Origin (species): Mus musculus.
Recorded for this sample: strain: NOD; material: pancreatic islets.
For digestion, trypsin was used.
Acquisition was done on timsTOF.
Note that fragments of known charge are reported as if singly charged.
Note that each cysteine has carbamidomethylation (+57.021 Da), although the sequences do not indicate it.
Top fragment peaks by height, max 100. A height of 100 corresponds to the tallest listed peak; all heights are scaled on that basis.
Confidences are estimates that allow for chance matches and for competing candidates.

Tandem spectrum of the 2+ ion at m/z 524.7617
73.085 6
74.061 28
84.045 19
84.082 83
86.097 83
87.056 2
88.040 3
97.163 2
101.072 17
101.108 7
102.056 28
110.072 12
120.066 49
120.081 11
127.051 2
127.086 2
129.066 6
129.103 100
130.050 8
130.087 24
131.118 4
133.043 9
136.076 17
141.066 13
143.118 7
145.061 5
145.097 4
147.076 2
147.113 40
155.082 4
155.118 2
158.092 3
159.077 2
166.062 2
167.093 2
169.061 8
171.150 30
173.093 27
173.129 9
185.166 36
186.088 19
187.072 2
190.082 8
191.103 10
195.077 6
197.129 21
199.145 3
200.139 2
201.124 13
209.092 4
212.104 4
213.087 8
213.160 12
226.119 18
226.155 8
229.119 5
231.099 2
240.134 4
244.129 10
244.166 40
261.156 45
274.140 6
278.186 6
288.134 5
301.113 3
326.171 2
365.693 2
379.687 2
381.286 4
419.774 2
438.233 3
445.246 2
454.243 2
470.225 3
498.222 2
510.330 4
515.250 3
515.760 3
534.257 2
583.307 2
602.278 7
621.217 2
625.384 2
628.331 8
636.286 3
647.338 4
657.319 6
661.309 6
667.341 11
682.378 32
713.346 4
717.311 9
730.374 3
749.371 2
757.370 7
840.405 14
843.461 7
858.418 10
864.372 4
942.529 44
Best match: KQEELETAT, probability 0.98
Formula: C43H73N11O19 | Explained intensity: 34% | Backbone bonds with an ion: 5 of 8 | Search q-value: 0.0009 | Protein match: Glycerol-3-phosphate dehydrogenase, mitochondrial (Gpd2, Q64521) | Peptide ends: one end was not made by the enzyme
Explained peaks: immonium L/I (86.10); immonium K-NH3 (84.08); y1 (120.07); immonium T (74.06); y1-H2O (102.06); y2-H2O (173.09); immonium E-H2O (84.05); immonium Q (101.07); b7-H2O (840.41); y2 (191.10); b7 (858.42); b5 (628.33); a1 (101.11); b6 (757.37); y3-H2O (274.14); b2-NH3 (240.13); parent-H2O++ (515.76); b4 (515.25); b4-NH3 (498.22)